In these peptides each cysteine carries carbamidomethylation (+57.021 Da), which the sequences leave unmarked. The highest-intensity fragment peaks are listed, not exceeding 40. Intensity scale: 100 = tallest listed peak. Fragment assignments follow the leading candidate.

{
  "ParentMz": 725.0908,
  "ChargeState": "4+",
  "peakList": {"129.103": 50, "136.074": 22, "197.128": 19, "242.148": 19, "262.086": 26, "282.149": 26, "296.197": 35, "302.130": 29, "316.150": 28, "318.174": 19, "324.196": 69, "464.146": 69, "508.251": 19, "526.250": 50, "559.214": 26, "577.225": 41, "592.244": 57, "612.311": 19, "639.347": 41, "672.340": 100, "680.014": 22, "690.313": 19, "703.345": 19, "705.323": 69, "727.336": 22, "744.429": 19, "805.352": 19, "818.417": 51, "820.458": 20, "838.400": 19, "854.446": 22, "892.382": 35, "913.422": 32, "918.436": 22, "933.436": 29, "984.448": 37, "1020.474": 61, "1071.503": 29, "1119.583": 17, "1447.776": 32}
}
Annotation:
318.174 y3 +NGK
612.311 y5 +FF
727.336 y6 +D
913.422 y7 +W
984.448 y8 +A
1071.503 y9 +S
918.436 b8
129.103 y1-H2O
Top hit: SM(+15.99)LEKPTDGREVVCHASAWDFFNGK
Posterior probability: 0.90
Modifications: oxidation on M2; Elemental formula: C126H189N35O40S2; Explained intensity: 17%; Backbone bonds with an ion: 7 of 24; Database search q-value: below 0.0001; Order not fixed by the main ion series: S1-D8, G9-A16, N23-K25

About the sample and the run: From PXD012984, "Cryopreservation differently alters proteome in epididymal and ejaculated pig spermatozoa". In terms of species, the sample is from Sus scrofa domesticus. Conditions of this sample: material: spermatozoa. The enzyme used for digestion was trypsin. Measurements were performed with TripleTOF 5600 as the instrument.